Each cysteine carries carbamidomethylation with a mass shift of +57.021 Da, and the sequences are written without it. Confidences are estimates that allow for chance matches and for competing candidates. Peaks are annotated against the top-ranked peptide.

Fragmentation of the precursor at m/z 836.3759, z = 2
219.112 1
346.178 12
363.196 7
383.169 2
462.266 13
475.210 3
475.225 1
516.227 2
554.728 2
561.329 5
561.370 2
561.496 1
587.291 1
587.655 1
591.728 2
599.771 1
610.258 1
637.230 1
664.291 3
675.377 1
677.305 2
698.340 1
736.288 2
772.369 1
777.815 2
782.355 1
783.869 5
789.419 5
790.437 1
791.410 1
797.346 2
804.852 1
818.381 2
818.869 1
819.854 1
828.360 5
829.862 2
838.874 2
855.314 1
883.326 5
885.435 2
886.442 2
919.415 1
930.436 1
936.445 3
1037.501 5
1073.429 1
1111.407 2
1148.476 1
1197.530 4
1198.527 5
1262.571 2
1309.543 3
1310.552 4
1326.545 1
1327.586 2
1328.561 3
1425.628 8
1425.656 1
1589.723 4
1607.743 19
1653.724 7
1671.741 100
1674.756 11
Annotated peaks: y3 = 363.196, y4 = 462.266, y5 = 561.329, y6 = 675.377, y7 = 789.419, y8 = 936.445, y9 = 1037.501, y10 = 1197.530, y12 = 1425.656, b3 = 346.178, b4 = 475.225, b6 = 736.288, b7 = 883.326, b9 = 1111.407, b11 = 1309.543, y8-NH3 = 919.415, y11-CH4SO = 1262.571, a2 = 219.112, prec = 1671.741, y10 iso1 = 1198.527, b11 iso1 = 1310.552
ID: M[Oxidation]VVECTM[Oxidation]NNVVSTR
Est. probability: 99%
Close rivals: none
Chemical formula: C65H114N20O25S3
Calculated monoisotopic mass: 1670.7426 Da
Precursor error: -3.2 ppm
Intensity explained: 61%
Bonds covered: 10 of 13
Protein: Fatty acid-binding protein 9 (Fabp9, O08716)
Position in protein: 114-127
Order not shown by the fragments: M1-V2, S12-R14

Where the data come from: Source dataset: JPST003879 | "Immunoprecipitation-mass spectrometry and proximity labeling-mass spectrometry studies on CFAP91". Species sampled: Mus musculus. Sample details: method: nanoLC-MS/MS, timsTOF Pro. The digestion used trypsin.